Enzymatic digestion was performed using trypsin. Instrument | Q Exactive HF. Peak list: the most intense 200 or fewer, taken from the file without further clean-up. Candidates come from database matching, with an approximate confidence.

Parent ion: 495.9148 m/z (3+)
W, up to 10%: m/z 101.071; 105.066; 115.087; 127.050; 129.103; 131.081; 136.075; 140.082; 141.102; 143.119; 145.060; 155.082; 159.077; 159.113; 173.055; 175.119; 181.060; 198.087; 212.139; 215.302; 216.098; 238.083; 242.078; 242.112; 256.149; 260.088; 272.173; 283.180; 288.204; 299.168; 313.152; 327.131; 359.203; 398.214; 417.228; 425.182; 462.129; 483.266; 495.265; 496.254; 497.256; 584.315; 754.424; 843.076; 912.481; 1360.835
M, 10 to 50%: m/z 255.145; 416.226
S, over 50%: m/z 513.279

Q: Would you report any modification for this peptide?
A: None to report.

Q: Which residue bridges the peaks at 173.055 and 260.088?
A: A difference of 87.033 is observed; it matches serine (S), residue mass 87.032.

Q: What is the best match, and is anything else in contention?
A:
#1 GDSVSQGTGLAPGSPR | very high

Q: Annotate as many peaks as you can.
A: 175.119 y1, 272.173 y2, 359.203 y3, 416.226 y4, 513.279 y5, 584.315 y6, 754.424 y8, 912.481 y10, 173.055 b2, 260.088 b3, 255.145 y2-NH3, 398.214 y4-H2O, 242.078 b3-H2O, 145.060 a2, 131.081 int. GT-CO, 155.082 int. PG, 159.077 int. GT, 198.087 int. SQ-H2O, 216.098 int. SQ, 242.112 int. PGS, 313.152 int. APGS, 101.071 imm. Q, 256.149 y2-NH3 isotope, 417.228 y4 isotope

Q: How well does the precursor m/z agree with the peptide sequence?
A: The calculated m/z is 495.9146, so the error is +0.4 ppm.

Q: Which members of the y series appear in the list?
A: y1, y2, y3, y4, y5, y6, y8 and y10.

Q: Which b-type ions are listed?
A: b2 and b3.

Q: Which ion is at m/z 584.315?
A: The peak at m/z 584.315 comes from y6, that is, the last 6 residues (APGSPR), charge 1+.